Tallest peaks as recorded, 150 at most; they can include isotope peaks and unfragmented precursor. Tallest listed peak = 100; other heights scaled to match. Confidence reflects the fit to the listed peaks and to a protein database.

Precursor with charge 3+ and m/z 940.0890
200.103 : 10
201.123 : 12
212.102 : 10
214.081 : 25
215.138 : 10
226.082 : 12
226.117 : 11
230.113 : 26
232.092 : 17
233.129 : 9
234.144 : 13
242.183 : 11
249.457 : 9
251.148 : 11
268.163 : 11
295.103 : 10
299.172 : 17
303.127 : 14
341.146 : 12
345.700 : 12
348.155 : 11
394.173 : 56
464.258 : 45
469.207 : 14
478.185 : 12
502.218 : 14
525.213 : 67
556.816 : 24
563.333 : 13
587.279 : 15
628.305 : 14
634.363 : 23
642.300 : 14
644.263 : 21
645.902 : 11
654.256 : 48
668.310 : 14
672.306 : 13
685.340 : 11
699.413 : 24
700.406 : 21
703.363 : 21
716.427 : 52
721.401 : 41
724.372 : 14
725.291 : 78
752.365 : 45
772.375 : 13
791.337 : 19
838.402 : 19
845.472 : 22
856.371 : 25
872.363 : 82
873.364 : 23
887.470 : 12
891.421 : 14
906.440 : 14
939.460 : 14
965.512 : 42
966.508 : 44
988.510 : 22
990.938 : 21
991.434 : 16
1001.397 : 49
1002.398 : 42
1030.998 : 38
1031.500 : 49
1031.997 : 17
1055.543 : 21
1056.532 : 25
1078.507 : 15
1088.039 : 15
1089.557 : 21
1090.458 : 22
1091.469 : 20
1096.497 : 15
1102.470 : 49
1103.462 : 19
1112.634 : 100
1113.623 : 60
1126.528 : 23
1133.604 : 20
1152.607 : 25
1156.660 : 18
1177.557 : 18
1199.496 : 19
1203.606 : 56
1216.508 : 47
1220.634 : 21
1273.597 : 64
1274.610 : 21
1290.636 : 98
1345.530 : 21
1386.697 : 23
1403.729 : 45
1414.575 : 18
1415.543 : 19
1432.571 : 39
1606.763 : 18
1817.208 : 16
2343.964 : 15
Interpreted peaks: 234.144: y2 | 394.173: y3 | 525.213: y4 | 654.256: y5 | 725.291: y6 | 872.363: y7 | 1001.397: y8 | 1102.470: y9 | 1216.508: y10 | 1345.530: y11 | 1432.571: y12 | 232.092: b3 | 303.127: b4 | 502.218: b6 | 752.365: b8 | 906.440: b10 | 1126.528: b12 | 1273.597: b13 | 1386.697: b14 | 1414.575: y12-H2O | 1415.543: y12-NH3 | 214.081: b3-H2O | 628.305: b13-H2O^2 | 685.340: b14-NH3^2 | 724.372: a8 | 348.155: internal EFA | 873.364: y7 M+1 | 1002.398: y8 M+1 | 1274.610: b13 M+1
First choice: SSGAQAIHPGYGFLSENTEFAEMC(cam)SK
Chance of being right: 99%
Modifications: carbamidomethylation on C24
Monoisotopic mass: 2817.2374 Da
Mass error: +2.7 ppm
Observed mass: 2817.245 Da
Another precursor seems to contribute: AVC(cam)M(ox)LSNTTAIAEAWAR, 2+, precursor 940.95. Ions: 887.470: y8 | 1089.557: y10 | 1203.606: y11 | 1290.636: y12 | 1403.729: y13

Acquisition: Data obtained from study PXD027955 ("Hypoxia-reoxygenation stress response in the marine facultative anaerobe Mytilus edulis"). Sample organism: Mytilus edulis. Sample conditions: material: digestive gland mitochondria; extract: phosphoprotein enrichment; treatment: normoxic control. Enzyme: trypsin. Measured on Q Exactive.